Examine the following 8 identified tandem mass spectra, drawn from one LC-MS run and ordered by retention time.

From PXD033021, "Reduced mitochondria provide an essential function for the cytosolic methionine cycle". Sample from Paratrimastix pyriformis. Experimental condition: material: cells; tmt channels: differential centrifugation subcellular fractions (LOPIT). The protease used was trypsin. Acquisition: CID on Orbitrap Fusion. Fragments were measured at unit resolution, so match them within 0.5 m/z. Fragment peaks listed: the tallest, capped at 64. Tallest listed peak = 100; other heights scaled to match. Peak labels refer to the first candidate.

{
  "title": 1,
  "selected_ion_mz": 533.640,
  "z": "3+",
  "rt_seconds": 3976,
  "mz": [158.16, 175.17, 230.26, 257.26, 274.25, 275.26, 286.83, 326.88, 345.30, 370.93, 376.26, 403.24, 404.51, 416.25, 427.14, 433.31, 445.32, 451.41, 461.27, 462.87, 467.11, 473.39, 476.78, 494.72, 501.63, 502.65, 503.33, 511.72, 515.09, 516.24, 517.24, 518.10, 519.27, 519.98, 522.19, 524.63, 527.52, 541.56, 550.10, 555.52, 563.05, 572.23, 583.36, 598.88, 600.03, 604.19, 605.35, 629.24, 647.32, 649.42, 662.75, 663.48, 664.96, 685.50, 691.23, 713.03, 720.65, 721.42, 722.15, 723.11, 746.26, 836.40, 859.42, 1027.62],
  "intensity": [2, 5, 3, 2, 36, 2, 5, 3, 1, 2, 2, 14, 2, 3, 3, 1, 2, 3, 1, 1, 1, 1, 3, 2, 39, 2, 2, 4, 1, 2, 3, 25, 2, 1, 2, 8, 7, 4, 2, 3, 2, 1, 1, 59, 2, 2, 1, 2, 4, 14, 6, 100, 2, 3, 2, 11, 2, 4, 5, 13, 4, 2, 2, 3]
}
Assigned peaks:
175.17 y1
274.25 y2
403.24 y3
518.10 y4
647.32 y5
746.26 y6
859.42 y7
1027.62 y9
416.25 b2
286.83 b3++
476.78 b7++
541.56 b8++
598.88 b9++
663.48 b10++
713.03 b11++
257.26 y2-NH3
519.27 y4 iso1
Likeliest peptide: (tmt)-SVRPALVEDEVR
Confidence in the match: almost certain
Intensity explained: 62%; Protein match: DExH-box ATP-dependent RNA helicase DExH14 (PAPYR_865, A0ABQ8UVX9); Order not shown by the fragments: S1-V2, P4-A5

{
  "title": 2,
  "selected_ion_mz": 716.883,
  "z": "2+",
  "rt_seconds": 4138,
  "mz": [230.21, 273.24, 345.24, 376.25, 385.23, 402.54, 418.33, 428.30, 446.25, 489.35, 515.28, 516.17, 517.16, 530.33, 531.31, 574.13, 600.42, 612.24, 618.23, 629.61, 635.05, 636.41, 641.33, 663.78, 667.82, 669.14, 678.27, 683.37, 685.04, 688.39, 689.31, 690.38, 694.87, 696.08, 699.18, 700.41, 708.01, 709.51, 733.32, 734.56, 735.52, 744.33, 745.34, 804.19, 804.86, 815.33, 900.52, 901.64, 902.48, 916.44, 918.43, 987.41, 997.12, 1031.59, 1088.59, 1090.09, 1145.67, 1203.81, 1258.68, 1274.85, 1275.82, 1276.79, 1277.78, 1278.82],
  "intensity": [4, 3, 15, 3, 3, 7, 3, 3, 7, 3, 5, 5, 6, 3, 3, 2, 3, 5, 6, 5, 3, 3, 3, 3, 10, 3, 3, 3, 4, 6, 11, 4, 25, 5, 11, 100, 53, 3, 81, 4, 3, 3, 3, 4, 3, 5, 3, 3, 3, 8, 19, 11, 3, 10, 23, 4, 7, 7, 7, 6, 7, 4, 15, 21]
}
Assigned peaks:
515.28 y4
700.41 y6
916.44 y8
987.41 y9
1088.59 y10
345.24 b1
446.25 b2
517.16 b3
618.23 b4
733.32 b5
918.43 b7
1031.59 b8
1145.67 b9
1258.68 b10
385.23 y3-NH3
683.37 y6-NH3
428.30 b2-H2O
600.42 b4-H2O
900.52 b7-H2O
418.33 a2
489.35 a3
708.01 p-H2O++
Likeliest peptide: (tmt)-DTATDANLNLR
Confidence in the match: almost certain
Intensity explained: 62%; Protein match: Heatr6 protein (PAPYR_3026, A0ABQ8UNM1); Order not shown by the fragments: A6-N7

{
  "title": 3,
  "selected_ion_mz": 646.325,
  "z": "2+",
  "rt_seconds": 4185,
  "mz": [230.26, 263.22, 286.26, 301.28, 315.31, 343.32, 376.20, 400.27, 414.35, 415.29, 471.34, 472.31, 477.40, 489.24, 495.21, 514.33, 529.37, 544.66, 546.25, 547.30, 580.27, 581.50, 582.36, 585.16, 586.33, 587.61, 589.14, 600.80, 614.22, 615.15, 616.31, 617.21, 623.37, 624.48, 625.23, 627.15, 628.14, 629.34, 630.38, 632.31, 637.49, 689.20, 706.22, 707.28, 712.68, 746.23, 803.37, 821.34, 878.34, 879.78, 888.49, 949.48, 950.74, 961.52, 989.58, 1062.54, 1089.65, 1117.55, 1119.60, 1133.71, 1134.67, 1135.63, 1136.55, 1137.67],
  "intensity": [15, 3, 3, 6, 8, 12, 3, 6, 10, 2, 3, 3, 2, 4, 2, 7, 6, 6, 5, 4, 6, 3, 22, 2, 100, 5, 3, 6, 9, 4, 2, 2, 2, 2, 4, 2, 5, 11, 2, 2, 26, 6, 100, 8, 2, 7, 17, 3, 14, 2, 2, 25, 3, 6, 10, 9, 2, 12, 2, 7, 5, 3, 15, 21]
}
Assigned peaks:
489.24 y3
546.25 y4
706.22 y5
821.34 y6
878.34 y7
949.48 y8
343.32 b1
414.35 b2
586.33 b4
746.23 b5
803.37 b6
989.58 b7
1117.55 b8
286.26 y2-NH3
529.37 y4-NH3
689.20 y5-NH3
315.31 a1
961.52 a7
637.49 p-H2O++
415.29 b2 iso1
707.28 y5 iso1
Likeliest peptide: (tmt)-LAGDC(cam)GWQR
Confidence in the match: almost certain
Intensity explained: 63%; Protein match: 3'-5' exonuclease domain-containing protein (PAPYR_2681, A0ABQ8UNW7); Order not shown by the fragments: none

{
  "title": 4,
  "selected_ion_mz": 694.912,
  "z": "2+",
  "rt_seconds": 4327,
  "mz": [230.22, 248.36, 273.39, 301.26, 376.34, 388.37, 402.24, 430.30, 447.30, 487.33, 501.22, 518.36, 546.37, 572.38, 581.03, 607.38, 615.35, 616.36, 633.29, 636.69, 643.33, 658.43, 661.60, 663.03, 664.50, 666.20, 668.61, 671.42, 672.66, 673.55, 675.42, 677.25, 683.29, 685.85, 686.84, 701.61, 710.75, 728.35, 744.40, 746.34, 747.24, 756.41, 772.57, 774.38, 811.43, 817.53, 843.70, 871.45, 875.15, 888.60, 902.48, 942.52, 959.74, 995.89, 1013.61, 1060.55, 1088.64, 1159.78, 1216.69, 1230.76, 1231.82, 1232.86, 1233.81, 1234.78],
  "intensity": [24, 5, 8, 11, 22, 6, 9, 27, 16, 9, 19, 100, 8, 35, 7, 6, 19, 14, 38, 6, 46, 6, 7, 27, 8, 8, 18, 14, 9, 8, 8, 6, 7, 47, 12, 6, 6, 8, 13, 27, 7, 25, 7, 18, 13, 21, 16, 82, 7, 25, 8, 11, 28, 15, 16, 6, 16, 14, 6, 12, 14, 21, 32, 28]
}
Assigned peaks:
376.34 y1
447.30 y2
518.36 y3
633.29 y4
746.34 y5
817.53 y6
888.60 y7
959.74 y8
1088.64 y9
301.26 b1
430.30 b2
501.22 b3
572.38 b4
643.33 b5
756.41 b6
871.45 b7
942.52 b8
1013.61 b9
402.24 a2
615.35 y4-H2O or a5
685.85 p-H2O++
747.24 y5 iso1
Likeliest peptide: (tmt)-AEAAAIDAAK(tmt)
Confidence in the match: almost certain
Intensity explained: 57%; Protein match: serine--tRNA ligase (PAPYR_8621, A0ABQ8UAB9); Order not shown by the fragments: none

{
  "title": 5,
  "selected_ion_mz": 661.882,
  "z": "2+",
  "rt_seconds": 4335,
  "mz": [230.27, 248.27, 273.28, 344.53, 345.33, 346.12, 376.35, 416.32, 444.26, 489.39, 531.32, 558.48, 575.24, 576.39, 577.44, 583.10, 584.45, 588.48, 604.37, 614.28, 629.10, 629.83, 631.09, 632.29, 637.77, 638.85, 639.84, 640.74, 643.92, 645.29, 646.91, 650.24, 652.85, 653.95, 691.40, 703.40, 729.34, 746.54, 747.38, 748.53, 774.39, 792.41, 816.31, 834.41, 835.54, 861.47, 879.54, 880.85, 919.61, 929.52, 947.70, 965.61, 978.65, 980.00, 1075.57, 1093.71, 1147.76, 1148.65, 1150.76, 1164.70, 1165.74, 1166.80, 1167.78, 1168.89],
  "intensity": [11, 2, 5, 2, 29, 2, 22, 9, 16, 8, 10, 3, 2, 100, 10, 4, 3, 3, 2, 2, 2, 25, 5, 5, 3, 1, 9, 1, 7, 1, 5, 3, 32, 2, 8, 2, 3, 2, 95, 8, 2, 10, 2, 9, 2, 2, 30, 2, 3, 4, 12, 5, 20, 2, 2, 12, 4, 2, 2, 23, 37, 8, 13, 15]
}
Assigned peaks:
376.35 y1
489.39 y2
576.39 y3
691.40 y4
792.41 y5
879.54 y6
978.65 y7
345.33 b1
444.26 b2
531.32 b3
747.38 b5
834.41 b6
558.48 y3-H2O
861.47 y6-H2O
614.28 b4-H2O
729.34 b5-H2O
929.52 b7-H2O
416.32 a2
919.61 a7
652.85 p-H2O++
577.44 y3 iso1
748.53 b5 iso1
835.54 b6 iso1
Likeliest peptide: (tmt)-DVSTDSLK(tmt)
Confidence in the match: almost certain
Intensity explained: 63%; Protein match: Thymus-specific serine protease (PAPYR_9586, A0ABQ8U7Y3); Order not shown by the fragments: none

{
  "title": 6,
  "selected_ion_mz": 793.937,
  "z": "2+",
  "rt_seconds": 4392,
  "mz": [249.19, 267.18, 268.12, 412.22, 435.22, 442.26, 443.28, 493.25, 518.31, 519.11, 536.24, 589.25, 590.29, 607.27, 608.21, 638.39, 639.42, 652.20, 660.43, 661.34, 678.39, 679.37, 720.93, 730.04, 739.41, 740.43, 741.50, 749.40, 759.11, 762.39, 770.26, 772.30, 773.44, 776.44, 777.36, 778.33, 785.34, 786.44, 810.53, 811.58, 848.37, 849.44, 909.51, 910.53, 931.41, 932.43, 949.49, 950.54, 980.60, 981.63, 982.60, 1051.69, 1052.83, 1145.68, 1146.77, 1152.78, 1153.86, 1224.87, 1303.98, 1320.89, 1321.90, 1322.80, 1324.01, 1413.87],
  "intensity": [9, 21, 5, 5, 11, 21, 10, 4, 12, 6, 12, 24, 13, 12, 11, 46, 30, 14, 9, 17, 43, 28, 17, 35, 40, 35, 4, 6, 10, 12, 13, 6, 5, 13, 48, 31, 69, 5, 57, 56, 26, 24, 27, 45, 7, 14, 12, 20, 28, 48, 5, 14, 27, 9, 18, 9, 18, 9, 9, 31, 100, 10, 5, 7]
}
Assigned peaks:
442.26 y4
638.39 y6
739.41 y7
810.53 y8
909.51 y9
980.60 y10
1051.69 y11
1152.78 y12
1320.89 y14
267.18 b2
435.22 b4
536.24 b5
607.27 b6
678.39 b7
777.36 b8
848.37 b9
949.49 b10
1145.68 b12
249.19 b2-H2O
518.31 b5-H2O
589.25 b6-H2O
931.41 b10-H2O
749.40 a8
661.34 y14++ or b7-NH3
785.34 p-H2O++
590.29 b6-H2O iso1
778.33 b8 iso1
Likeliest peptide: (ac)-SHPATAAVATPVPAVR
Confidence in the match: almost certain
Intensity explained: 49%; Protein match: K+ channel tetramerization subfamily protein (PAPYR_6096, A0ABQ8ULB0); Order not shown by the fragments: S1-H2, P3-A4, P11-V12, P13-R16

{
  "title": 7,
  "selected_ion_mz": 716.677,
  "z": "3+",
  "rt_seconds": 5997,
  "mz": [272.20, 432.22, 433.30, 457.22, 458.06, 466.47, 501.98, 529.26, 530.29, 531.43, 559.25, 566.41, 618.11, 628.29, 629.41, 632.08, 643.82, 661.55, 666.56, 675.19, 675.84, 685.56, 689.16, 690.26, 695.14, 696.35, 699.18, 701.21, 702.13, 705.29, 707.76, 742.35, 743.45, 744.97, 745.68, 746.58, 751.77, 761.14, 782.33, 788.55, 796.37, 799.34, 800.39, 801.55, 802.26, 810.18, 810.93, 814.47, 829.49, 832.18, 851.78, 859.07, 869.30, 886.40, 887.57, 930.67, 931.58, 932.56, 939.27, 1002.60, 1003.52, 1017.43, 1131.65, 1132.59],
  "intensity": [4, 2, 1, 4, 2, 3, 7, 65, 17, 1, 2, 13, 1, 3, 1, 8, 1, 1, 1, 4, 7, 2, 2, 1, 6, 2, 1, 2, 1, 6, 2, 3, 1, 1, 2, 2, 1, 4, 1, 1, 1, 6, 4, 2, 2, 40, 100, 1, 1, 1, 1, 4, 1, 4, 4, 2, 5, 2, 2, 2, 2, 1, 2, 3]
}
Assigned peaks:
272.20 y2
432.22 y3
529.26 y4
628.29 y5
742.35 y6
799.34 y7
886.40 y8
931.58 b6
1002.60 b7
1131.65 b8
566.41 b8++
810.18 b13++
859.07 b14++
530.29 y4 iso1
629.41 y5 iso1
743.45 y6 iso1
800.39 y7 iso1
932.56 b6 iso1
Likeliest peptide: (tmt)-NNTWSVAEMSGNVPC(cam)PR
Confidence in the match: almost certain
Intensity explained: 46%; Protein match: Serine/threonine-protein phosphatase PP1 isozyme 9 (PAPYR_125, A0ABQ8UUX6); Order not shown by the fragments: N1-V6, P16-R17

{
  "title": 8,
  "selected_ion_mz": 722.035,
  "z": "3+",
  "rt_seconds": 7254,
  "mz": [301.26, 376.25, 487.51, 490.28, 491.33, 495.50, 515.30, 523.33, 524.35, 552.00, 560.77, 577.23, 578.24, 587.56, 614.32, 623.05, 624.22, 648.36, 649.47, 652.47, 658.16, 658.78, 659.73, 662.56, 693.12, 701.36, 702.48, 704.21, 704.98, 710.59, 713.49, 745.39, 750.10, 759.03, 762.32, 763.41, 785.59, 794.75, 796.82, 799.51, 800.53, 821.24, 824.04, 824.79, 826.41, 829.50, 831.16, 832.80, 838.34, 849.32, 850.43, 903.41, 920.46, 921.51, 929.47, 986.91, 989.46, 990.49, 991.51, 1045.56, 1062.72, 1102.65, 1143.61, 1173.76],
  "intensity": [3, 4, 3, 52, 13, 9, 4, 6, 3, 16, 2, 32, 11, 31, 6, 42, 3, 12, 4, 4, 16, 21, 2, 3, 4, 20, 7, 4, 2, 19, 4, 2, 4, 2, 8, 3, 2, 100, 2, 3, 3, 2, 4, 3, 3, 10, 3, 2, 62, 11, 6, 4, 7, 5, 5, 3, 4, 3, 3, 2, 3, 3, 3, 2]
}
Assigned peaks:
490.28 y4
577.23 y5
648.36 y6
762.32 y7
849.32 y8
920.46 y9
991.51 y10
301.26 b1
515.30 b3
614.32 b4
826.41 b6
989.46 b7
1102.65 b8
552.00 b8++
587.56 b9++
623.05 b10++
658.78 b11++
794.75 b14++
838.34 b15++
903.41 y9-NH3
491.33 y4 iso1
578.24 y5 iso1
763.41 y7 iso1
850.43 y8 iso1
921.51 y9 iso1
990.49 b7 iso1
Likeliest peptide: (tmt)-AVDVPDYLAAASNASPSMR
Confidence in the match: almost certain
Intensity explained: 72%; Protein match: Mercury methyltransferase HgcAB (PAPYR_7512, A0ABQ8UI74); Order not shown by the fragments: V2-D3, P5-D6, P16-R19